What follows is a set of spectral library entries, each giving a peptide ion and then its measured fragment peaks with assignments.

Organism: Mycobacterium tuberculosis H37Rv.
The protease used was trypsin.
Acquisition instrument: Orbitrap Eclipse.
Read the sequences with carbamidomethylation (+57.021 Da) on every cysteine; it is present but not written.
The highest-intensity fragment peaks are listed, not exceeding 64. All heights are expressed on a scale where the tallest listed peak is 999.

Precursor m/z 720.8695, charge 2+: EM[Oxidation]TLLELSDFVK
120.081 172 imm F
129.102 61 y(1)-H2O
133.054 64
133.065 999
136.076 56
167.081 98
175.120 82
181.656 106
185.091 60
187.145 93
196.061 116
213.087 62 b(2)-CH4SO
214.119 69
217.134 151
259.075 283 b(2)-H2O
277.086 107 b(2)
314.130 53
316.097 68
342.112 193
360.123 475 b(3)-H2O
378.136 76 b(3)
393.251 118 y(3)
427.199 217
445.213 135
449.212 62
455.200 99
473.206 131 b(4)-H2O
508.275 69 y(4)
526.920 75
527.061 57
531.324 57
536.285 80
562.287 59
570.058 94
571.055 995
588.067 151
589.069 575
595.310 219 y(5)
613.815 58
614.318 80
630.983 208
648.992 59
665.325 125
666.385 105
680.165 91
684.389 103
702.407 104
708.395 203 y(6)
778.419 94
819.426 113 y(7)-H2O
831.401 57
837.436 421 y(7)
845.458 102
882.578 630
925.484 85
950.521 562 y(8)
958.537 54
982.502 327
1063.611 174 y(9)
1064.599 66
1129.570 105
1164.664 220 y(10)
1226.622 121
1228.568 63
Assignment confidence: firm

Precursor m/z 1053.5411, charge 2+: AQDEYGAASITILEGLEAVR
136.075 56 imm Y
175.119 162 y(1)
181.658 83
183.076 91 b(2)-NH3
200.103 195 b(2)
228.134 134
244.094 68 int. QD
245.077 123 int. DE
276.135 53
298.103 66 b(3)-NH3
315.131 238 b(3)
318.145 53
345.225 333 y(3)
363.166 61 int. YGAA
373.138 84 int. QDE
403.161 84
408.141 121 int. DEY
409.138 51
416.180 58 a(4)
426.164 60 b(4)-H2O
427.148 74 b(4)-NH3
444.174 179 b(4)
465.163 46 int. DEYG
470.190 53
474.269 91 y(4)
518.188 42
519.175 43
536.201 101 int. QDEY
561.230 43
562.219 76
573.342 42
576.195 58
579.246 59 a(5)
587.356 49 y(5)
589.229 47 b(5)-H2O
607.238 131 b(5)
644.374 403 y(6)
664.259 50 b(6)
686.418 57
690.277 49
718.284 39
735.297 82 b(7)
773.417 304 y(7)
788.319 41 b(8)-H2O
806.335 80 b(8)
849.486 86
875.359 44 b(9)-H2O
886.502 559 y(8)
999.584 261 y(9)
1100.632 999 y(10)
1130.657 171
1213.716 439 y(11)
1217.694 88
1300.748 950 y(12)
1331.729 91
1371.785 741 y(13)
1442.822 224 y(14)
1459.789 58
1481.817 39
1499.843 545 y(15)
1516.829 45
1603.842 57
1604.823 39
1662.905 87 y(16)
Assignment confidence: firm

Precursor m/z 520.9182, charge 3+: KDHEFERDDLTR
110.071 201 imm H
129.102 332
130.086 143
143.082 112
149.044 491
151.041 108
158.092 162 y(1)-NH3
175.118 540 y(1)
181.661 154
201.087 141
210.025 219
221.084 123
223.063 178
239.115 125
253.094 106
276.166 91 y(2)
281.051 716
283.049 999
296.182 209
299.062 619
301.059 758
309.020 121
310.023 205
310.161 117
316.162 155
341.019 106
343.015 250
343.159 115
344.977 163
346.974 341
361.027 153
381.239 104
386.214 530
389.251 235 y(3)
409.660 103
415.036 145
417.035 560
432.196 92
439.877 475 y(10)^3
449.226 796
459.166 151
462.181 202
468.175 345
468.727 118
477.175 126
477.244 359
478.554 102
490.187 431
492.302 229
493.252 720
499.192 331
503.260 408
504.243 247
514.916 165 parent-H2O^3
515.244 538 parent-NH3^3
526.262 296 y(8)^2
590.787 325 y(9)^2
600.310 364
659.313 861 y(10)^2
699.379 204
708.327 141
716.826 856 y(11)^2
863.389 128
899.468 121
Assignment confidence: firm